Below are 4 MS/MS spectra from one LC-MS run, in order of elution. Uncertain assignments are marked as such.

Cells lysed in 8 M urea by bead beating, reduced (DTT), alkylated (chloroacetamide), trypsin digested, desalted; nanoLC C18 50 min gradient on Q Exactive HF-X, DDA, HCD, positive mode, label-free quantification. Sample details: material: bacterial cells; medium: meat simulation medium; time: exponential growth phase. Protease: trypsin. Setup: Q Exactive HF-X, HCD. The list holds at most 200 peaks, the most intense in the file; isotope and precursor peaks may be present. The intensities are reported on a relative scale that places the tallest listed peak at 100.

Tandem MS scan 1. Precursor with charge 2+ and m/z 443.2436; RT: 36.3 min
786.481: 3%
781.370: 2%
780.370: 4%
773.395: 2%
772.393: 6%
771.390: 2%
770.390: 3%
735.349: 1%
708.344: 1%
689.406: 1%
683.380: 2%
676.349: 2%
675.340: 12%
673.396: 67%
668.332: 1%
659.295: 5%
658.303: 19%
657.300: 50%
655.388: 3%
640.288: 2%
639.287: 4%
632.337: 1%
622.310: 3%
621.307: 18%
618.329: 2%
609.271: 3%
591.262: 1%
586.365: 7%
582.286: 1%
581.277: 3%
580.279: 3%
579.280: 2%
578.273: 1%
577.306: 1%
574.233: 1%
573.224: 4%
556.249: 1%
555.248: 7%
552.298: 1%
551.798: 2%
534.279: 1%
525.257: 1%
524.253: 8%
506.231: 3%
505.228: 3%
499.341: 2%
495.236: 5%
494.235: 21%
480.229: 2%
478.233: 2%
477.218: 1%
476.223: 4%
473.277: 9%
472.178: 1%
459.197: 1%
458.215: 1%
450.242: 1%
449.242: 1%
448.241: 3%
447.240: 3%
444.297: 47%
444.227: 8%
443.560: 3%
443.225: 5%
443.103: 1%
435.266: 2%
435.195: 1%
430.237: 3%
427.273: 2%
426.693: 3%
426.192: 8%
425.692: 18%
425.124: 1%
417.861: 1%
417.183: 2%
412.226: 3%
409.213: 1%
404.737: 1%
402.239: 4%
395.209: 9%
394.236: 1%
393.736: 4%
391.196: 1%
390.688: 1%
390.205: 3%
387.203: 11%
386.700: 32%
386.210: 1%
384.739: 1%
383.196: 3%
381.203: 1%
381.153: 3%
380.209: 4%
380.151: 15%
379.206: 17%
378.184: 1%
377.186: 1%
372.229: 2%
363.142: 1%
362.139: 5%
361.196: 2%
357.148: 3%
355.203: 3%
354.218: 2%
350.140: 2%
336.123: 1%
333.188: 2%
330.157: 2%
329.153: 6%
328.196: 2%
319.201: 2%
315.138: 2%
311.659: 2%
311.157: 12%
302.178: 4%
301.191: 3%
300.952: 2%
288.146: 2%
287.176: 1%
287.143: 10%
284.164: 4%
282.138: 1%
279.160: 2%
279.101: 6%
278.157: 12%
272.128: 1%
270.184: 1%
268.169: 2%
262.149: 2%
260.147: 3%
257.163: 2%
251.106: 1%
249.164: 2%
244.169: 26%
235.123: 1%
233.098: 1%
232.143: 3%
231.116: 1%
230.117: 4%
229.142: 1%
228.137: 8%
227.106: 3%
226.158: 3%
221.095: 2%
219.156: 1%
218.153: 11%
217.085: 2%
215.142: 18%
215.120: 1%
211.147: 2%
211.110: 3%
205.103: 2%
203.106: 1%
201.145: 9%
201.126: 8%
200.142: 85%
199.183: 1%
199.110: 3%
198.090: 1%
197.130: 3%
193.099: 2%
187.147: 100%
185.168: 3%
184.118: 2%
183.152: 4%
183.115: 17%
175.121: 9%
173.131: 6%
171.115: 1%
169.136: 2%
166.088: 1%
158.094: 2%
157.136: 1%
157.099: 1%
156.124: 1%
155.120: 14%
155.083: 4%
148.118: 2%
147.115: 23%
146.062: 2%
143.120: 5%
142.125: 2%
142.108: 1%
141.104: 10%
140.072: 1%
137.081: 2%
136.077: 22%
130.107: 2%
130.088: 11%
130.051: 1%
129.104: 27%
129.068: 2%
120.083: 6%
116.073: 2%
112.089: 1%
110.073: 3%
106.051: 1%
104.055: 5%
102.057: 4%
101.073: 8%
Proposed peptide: LPGIDGN[Deamidated]AK (prob. 0.85); else other (prob. 0.15)
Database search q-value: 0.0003
Precursor neutral mass: 884.473 Da
What each peak is: 129.104 -> y1-H2O+; 130.088 -> y1-NH3+; 130.107 -> y1-H2O+ M+1; 147.115 -> y1+; 148.118 -> y1+ M+1; 183.152 -> a2+; 200.142 -> y2-H2O+; 201.126 -> y2-NH3+; 201.145 -> y2-H2O+ M+1; 211.147 -> b2+; 218.153 -> y2+; 219.156 -> y2+ M+1; 268.169 -> b3+; 378.184 -> y8-NH3++; 386.700 -> y8++; 387.203 -> y8++ M+1; 390.205 -> y4+; 505.228 -> y5+; 668.332 -> b7+; 675.340 -> y7+; 676.349 -> y7+ M+1; 772.393 -> y8+; 773.395 -> y8+ M+1

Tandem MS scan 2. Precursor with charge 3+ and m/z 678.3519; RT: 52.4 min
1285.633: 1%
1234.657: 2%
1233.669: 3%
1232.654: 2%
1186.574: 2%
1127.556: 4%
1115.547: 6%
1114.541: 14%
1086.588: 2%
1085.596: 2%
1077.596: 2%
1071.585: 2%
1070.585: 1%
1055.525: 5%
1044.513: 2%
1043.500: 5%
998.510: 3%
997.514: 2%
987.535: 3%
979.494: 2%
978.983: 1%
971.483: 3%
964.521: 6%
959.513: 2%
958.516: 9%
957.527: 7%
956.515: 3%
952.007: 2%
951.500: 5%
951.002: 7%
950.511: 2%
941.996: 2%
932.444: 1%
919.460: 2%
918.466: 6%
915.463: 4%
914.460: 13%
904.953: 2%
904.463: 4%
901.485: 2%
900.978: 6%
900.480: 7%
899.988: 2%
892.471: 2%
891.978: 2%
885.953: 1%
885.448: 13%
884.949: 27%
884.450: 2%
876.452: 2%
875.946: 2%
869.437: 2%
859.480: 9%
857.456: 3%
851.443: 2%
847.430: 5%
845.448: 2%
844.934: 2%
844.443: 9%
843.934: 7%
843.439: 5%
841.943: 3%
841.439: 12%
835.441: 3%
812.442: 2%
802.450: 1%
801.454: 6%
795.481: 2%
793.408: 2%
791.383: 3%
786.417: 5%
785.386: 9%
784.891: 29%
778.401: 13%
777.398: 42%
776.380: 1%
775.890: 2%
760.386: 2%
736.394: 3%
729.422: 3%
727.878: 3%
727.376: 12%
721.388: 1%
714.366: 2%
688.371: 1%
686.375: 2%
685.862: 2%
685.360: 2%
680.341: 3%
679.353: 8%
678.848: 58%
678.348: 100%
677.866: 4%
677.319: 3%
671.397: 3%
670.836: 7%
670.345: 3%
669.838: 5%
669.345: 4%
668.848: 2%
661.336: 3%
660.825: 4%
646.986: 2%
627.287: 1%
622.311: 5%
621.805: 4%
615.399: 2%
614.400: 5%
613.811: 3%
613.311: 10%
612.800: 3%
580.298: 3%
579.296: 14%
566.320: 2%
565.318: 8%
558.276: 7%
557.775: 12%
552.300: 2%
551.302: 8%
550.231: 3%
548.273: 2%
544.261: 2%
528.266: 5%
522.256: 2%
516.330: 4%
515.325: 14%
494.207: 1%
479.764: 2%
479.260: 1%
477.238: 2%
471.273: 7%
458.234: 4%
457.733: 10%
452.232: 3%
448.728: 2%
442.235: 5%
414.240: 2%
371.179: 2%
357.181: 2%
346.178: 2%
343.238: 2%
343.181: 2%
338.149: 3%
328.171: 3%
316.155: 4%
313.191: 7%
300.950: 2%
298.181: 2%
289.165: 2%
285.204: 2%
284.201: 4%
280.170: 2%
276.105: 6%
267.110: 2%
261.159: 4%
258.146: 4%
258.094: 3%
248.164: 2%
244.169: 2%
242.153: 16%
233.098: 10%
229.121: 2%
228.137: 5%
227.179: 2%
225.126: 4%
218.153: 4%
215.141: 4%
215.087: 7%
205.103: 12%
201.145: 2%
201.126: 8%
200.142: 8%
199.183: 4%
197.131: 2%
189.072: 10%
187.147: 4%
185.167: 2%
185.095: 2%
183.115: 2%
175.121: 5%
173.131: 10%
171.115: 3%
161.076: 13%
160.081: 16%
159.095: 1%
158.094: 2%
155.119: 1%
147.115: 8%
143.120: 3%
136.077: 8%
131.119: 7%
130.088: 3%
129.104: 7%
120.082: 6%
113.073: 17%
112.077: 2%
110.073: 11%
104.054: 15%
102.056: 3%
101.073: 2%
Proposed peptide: MTLTNTHFEIN[Deamidated]DVPSLAK picked at isotope +1 (prob. 0.90)
Precursor neutral mass: 2032.034 Da (M+1 peak)
What each peak is: 102.056 -> immonium E; 104.054 -> immonium M; 110.073 -> immonium H; 120.082 -> immonium F; 129.104 -> y1-H2O+; 130.088 -> y1-NH3+; 147.115 -> y1+; 200.142 -> y2-H2O+; 201.126 -> y2-NH3+; 201.145 -> y2-H2O+ M+1; 205.103 -> a2+; 215.087 -> b2-H2O+; 218.153 -> y2+; 233.098 -> b2+; 280.170 -> int(PSL-H2O); 298.181 -> int(PSL); 328.171 -> b3-H2O+; 515.325 -> y5+; 516.330 -> y5+ M+1; 614.400 -> y6+; 615.399 -> y6+ M+1; 685.862 -> y12++; 727.376 -> y13-H2O++; 727.878 -> y13-H2O++ M+1; 729.422 -> y7+; 736.394 -> y13++; 784.891 -> y14-NH3++; 785.386 -> y14-NH3++ M+1; 793.408 -> y14++; 843.934 -> y15++; 844.443 -> y8+; 845.448 -> y8+ M+1; 900.480 -> y16++; 900.978 -> y16++ M+1; 901.485 -> y16++ M+2; 941.996 -> y17-H2O++; 951.002 -> y17++; 951.500 -> y17++ M+1; 952.007 -> y17++ M+2; 957.527 -> y9+; 1086.588 -> y10+; 1233.669 -> y11+

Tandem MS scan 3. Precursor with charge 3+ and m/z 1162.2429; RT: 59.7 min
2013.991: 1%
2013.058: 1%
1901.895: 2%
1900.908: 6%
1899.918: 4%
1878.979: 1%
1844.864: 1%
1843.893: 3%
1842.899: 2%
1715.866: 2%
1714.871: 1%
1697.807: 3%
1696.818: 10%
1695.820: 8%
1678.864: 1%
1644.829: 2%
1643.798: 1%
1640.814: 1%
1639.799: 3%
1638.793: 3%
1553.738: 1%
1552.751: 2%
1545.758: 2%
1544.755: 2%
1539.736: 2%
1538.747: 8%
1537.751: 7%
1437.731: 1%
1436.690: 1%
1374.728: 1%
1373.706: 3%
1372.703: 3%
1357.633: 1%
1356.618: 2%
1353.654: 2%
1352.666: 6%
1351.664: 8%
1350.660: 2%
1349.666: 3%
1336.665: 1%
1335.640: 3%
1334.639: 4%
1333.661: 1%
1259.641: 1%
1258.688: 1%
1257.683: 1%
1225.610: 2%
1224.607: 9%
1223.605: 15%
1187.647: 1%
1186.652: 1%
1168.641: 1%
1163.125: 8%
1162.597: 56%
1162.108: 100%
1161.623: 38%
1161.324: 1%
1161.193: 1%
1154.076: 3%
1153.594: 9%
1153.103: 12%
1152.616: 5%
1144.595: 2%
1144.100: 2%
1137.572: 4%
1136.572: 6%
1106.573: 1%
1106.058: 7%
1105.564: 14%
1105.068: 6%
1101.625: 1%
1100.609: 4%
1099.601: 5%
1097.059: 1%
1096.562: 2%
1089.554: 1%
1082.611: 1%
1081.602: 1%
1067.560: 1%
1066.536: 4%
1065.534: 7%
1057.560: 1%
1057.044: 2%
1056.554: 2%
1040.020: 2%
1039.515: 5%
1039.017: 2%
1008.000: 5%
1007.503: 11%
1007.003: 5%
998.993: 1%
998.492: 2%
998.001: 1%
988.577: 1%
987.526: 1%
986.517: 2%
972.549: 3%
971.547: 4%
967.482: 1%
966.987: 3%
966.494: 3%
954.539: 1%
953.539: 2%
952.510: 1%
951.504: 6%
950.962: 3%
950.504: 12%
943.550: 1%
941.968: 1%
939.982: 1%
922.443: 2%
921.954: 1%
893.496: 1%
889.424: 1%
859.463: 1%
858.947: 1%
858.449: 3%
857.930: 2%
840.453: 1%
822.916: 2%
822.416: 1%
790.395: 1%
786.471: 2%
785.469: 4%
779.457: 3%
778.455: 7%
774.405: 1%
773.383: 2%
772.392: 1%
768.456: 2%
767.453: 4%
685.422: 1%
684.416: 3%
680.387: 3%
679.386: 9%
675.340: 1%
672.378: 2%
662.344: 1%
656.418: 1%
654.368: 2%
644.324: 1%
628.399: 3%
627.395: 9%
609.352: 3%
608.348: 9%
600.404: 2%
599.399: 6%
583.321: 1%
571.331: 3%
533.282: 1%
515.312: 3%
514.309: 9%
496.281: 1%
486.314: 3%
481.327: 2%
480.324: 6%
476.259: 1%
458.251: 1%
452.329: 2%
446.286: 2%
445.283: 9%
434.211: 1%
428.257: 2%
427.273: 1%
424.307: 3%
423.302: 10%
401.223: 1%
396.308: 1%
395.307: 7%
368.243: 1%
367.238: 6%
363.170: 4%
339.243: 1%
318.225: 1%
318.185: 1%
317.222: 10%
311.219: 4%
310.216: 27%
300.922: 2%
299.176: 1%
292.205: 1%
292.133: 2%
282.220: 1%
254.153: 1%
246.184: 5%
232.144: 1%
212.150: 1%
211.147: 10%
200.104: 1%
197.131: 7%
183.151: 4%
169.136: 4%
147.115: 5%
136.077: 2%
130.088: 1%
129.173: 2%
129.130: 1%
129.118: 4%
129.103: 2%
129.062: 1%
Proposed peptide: EEEIAYAAEHNVPVPVGLESPYSIDENLWGR picked at isotope +1 (prob. 0.35); else other (prob. 0.65)
Precursor neutral mass: 3483.707 Da (M+1 peak)
What each peak is: 136.077 -> immonium Y; 232.144 -> y2+; 675.340 -> y11++; 774.405 -> y6+; 889.424 -> y7+; 966.494 -> y17++; 1007.003 -> y18-H2O++; 1007.503 -> y18-NH3++; 1008.000 -> y18-NH3++ M+1; 1089.554 -> y9+; 1105.068 -> y20-H2O++; 1105.564 -> y20-NH3++; 1106.058 -> y20-NH3++ M+1; 1349.666 -> y11+; 1350.660 -> y11+ M+1; 1356.618 -> b12+; 1357.633 -> b12+ M+1; 1436.690 -> y12+; 1552.751 -> b14+; 2013.058 -> y18-H2O+; 2013.991 -> y18-NH3+

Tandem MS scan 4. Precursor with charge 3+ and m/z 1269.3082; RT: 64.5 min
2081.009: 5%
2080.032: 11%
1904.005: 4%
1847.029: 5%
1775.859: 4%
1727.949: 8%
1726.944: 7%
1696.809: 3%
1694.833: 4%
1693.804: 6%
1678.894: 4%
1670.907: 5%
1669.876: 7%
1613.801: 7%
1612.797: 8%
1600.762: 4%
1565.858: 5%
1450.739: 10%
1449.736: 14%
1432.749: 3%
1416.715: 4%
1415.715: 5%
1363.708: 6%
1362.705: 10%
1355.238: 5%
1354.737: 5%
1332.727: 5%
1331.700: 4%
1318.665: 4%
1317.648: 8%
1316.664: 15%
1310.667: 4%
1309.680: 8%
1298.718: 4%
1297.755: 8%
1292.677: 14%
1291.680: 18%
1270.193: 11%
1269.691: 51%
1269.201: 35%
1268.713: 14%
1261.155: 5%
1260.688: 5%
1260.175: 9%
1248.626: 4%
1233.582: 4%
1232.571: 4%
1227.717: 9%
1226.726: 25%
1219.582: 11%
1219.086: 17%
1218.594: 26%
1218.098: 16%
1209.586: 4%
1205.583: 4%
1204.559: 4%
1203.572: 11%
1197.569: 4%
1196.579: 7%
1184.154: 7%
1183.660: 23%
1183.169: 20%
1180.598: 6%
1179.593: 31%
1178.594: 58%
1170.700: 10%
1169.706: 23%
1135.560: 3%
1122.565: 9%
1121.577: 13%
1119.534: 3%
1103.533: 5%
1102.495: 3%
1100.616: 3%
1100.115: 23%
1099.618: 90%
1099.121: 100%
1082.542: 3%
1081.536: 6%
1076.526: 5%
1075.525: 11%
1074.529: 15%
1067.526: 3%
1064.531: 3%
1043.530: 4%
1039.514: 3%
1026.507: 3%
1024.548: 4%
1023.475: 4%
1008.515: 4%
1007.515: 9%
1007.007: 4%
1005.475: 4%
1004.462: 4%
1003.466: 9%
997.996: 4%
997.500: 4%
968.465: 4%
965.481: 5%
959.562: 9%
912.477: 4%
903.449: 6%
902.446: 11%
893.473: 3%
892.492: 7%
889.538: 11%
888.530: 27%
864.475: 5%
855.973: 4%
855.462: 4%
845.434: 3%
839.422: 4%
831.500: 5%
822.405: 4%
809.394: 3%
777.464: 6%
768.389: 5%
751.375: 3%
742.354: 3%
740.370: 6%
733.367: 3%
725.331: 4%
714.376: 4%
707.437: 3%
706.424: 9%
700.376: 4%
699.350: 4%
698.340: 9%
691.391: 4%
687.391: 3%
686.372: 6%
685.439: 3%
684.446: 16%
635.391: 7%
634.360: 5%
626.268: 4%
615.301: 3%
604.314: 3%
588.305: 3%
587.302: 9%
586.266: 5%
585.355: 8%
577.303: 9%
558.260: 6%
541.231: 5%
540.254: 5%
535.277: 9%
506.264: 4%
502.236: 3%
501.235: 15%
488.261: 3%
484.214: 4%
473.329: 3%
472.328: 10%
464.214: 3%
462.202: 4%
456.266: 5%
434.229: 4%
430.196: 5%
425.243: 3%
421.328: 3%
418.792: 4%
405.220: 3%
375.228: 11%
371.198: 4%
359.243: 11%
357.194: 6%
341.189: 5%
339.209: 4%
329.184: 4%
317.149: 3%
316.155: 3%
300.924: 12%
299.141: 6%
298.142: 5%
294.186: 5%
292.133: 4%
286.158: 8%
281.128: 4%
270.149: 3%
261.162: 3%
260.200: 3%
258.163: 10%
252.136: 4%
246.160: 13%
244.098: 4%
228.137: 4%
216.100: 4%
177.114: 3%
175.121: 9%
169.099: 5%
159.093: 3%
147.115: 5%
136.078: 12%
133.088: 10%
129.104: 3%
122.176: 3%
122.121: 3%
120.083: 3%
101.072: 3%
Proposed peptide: IFSSAAYNNLDIYQINTTYYSALGNDDAAYLLAR picked at isotope +1 (prob. 0.90); else IFSSAAYNNLDIYQIN[Deamidated]TTYYSALGNDDAAYLLAR (prob. 0.05)
Deamidation and a 13C precursor both add about 1 Da.
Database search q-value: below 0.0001
Precursor neutral mass: 3804.903 Da (M+1 peak)
What each peak is under the best match: 101.072 -> immonium Q; 120.083 -> immonium F; 136.078 -> immonium Y; 175.121 -> y1+; 246.160 -> y2+; 261.162 -> b2+; 317.149 -> int(NTT); 329.184 -> int(INT); 359.243 -> y3+; 472.328 -> y4+; 473.329 -> y4+ M+1; 488.261 -> b5-H2O+; 506.264 -> b5+; 577.303 -> b6+; 635.391 -> y5+; 706.424 -> y6+; 740.370 -> b7+; 777.464 -> y7+; 892.492 -> y8+; 968.465 -> b9+; 1007.515 -> y9+; 1008.515 -> y9+ M+1; 1064.531 -> b10-NH3+; 1081.536 -> b10+; 1082.542 -> b10+ M+1; 1103.533 -> y10-H2O+; 1121.577 -> y10+; 1178.594 -> y11+; 1179.593 -> y11+ M+1; 1180.598 -> y11+ M+2; 1196.579 -> b11+; 1248.626 -> y22++; 1291.680 -> y12+; 1292.677 -> y12+ M+1; 1362.705 -> y13+; 1363.708 -> y13+ M+1; 1449.736 -> y14+; 1450.739 -> y14+ M+1; 1600.762 -> b14+; 1612.797 -> y15+; 1613.801 -> y15+ M+1; 1696.809 -> b15-NH3+; 1775.859 -> y16+